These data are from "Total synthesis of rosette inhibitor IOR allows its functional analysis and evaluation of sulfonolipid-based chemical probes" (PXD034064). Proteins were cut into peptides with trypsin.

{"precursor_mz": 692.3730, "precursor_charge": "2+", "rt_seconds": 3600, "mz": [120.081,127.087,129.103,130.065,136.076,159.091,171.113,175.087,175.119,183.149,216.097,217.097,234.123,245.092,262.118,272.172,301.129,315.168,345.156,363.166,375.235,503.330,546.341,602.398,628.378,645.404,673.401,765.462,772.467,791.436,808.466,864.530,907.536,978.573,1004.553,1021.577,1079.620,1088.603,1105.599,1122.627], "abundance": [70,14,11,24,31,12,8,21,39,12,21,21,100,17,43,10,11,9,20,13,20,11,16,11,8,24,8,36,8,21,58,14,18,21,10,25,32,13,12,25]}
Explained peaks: 175.119 y(1) +R, 375.235 y(3) +SL, 645.404 y(5) +VK(carb), 808.466 y(6) +Y, 907.536 y(7) +V, 1021.577 y(8) +N, 1122.627 y(9) +T, 262.118 b(2) +NF, 363.166 b(3) +T, 628.378 y(5)-NH3, 791.436 y(6)-NH3, 1004.553 y(8)-NH3, 1105.599 y(9)-NH3, 245.092 b(2)-NH3, 345.156 b(3)-H2O, 234.123 a(2), 216.097 TN internal, 315.168 TNV internal, 120.081 immonium F, 136.076 immonium Y
Proposed sequence: NFTNVYVK(carb)SLR (0.85) or other (0.15)
Modifications: carbamylation on K8
Monoisotopic mass: 1382.7306 Da
Precursor error: +0.6 ppm
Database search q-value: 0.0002
Neutral mass: 1382.731 Da
Residues the ladder does not order: N1-F2, V7-K8, S9-L10